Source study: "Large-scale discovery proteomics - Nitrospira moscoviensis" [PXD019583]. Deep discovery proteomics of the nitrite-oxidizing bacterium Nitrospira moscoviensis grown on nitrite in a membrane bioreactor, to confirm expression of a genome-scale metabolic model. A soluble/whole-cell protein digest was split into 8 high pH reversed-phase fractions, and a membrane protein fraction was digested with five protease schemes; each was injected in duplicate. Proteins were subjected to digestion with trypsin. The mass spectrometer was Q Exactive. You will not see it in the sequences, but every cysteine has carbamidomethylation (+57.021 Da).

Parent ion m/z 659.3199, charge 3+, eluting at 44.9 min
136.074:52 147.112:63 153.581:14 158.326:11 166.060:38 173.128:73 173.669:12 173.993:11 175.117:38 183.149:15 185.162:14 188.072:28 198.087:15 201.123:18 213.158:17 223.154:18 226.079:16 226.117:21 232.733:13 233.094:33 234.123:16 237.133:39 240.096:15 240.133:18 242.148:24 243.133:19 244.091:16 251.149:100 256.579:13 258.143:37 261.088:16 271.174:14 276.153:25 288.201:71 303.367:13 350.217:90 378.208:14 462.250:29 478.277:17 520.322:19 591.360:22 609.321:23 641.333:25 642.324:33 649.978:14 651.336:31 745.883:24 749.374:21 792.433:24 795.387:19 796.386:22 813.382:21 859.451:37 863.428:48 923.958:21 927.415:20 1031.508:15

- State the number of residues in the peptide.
  Its length is 18 residues.

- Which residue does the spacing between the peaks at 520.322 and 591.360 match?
  The distance between the peaks is 71.038, which fits the residue mass of alanine (A), 71.037.

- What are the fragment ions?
  147.11 y1
223.15 a2
242.15 internal IGA
251.15 b2
258.14 y2-H2O
276.15 y2
350.22 b3
462.25 y4
520.32 b5
591.36 b6
609.32 y5
792.43 b8
813.38 y7
863.43 y8-CH4SO
927.42 y8

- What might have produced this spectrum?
  IHVIGASNEQNGM(ox)FSVEK (prob. 0.99)